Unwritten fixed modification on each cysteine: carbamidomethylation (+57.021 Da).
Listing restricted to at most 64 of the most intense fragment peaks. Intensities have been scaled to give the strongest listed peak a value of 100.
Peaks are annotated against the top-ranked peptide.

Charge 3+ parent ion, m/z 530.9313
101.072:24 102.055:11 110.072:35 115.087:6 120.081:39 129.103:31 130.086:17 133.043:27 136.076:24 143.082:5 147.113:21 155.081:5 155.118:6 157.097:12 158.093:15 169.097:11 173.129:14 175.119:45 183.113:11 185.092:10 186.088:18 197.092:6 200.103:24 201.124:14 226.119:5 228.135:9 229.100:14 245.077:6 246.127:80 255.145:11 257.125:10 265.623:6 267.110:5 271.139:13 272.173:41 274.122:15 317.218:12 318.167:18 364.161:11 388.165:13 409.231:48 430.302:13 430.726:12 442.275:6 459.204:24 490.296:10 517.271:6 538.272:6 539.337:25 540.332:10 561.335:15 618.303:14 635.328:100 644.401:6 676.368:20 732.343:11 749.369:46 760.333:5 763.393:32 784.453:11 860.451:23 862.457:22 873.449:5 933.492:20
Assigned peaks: {"y5": 635.328, "a2": 246.127, "y3": 409.231, "y6": 749.369, "y1": 175.119, "y2": 272.173, "imm. H": 110.072, "a1": 133.043, "imm. Q": 101.072, "AQ internal": 200.103, "b4": 459.204, "y7": 862.457, "y8": 933.492, "NA internal": 186.088, "y5^2": 318.167, "y1-NH3": 158.093, "b2": 274.122, "y5-NH3": 618.303, "AAQ internal": 271.139, "b3": 388.165, "y2-NH3": 255.145, "y6-NH3": 732.343, "imm. E": 102.055, "PEH internal": 364.161, "NAA internal": 257.125, "LN internal": 228.135, "AA-CO internal": 115.087, "y4": 538.272, "AA internal": 143.082, "EH internal": 267.110}
Call: CLNAAQALNPEHPR [0.99]
PTMs: only the fixed ones
Formula: C66H107N23O21S
Precursor error: -0.7 ppm
Explained intensity: 61%
Protein: NMDA receptor-regulated protein 1 (NCU07936, Q7S9Y2)
Protein positions: 688-701
Species: Neurospora crassa

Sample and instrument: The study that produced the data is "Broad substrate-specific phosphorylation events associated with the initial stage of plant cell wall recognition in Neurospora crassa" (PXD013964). The sample under study is from Neurospora crassa. Sample details: strain: FGSC 2489; genotype: wild type; medium: Vogel's salts, pre-grown on 2% sucrose; treatment: D-galacturonic acid + L-rhamnose; dose: 1 mM each; time: 2 minute. Digestion of the proteins employed trypsin. MS used: Q Exactive.